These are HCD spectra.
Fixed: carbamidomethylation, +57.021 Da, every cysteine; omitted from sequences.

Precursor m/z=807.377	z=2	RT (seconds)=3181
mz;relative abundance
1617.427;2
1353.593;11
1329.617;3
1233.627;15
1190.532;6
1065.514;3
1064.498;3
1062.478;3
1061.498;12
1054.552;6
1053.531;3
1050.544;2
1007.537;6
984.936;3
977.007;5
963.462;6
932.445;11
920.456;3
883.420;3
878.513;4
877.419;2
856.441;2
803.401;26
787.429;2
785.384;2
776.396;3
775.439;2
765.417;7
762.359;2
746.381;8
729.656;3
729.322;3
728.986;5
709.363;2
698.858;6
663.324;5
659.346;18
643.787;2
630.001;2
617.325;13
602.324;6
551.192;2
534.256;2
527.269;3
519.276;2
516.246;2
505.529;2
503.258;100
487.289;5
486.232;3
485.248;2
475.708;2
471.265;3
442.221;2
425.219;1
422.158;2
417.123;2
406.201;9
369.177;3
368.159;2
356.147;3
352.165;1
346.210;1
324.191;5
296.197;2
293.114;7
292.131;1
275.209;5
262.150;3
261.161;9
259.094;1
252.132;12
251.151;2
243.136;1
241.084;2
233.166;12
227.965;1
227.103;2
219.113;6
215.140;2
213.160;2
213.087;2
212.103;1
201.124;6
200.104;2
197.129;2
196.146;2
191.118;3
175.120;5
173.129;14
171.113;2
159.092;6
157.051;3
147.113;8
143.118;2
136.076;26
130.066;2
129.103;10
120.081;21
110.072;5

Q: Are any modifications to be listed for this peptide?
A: The answer is no.

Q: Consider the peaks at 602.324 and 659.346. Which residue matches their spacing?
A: The peaks are 57.022 apart, matching glycine (G) with residue mass 57.021.

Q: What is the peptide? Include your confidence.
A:
1. FIYEEEGSGVPGSSR - 99%

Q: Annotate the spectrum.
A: 503.258 (y5), 136.076 (Imm-Y), 803.401 (y9), 120.081 (Imm-F), 659.346 (y7), 1061.498 (y11), 233.166 (a2), 932.445 (y10), 1353.593 (y13), 406.201 (y4), 261.161 (b2), 746.381 (y8), 293.114 (internal YE), 602.324 (y6), 1190.532 (y12), 175.120 (y1), 486.232 (y5-17), 262.150 (y2), 197.129 (internal VP), 485.248 (y5-18), 241.084 (internal EE-18), 422.158 (internal YEE), 785.384 (y9-18), 259.094 (internal EE)

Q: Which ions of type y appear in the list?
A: y1, y2, y4, y5, y6, y7, y8, y9, y10, y11, y12 and y13.

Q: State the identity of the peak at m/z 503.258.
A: m/z 503.258 is identified as y5, representing the last 5 residues (PGSSR), charge 1+.

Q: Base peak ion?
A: For m/z 503.258, the assignment is y5: the last 5 residues (PGSSR), charge 1+.

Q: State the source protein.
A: Raftlin-2 (RFTN2, Q52LD8), residues 321 to 335.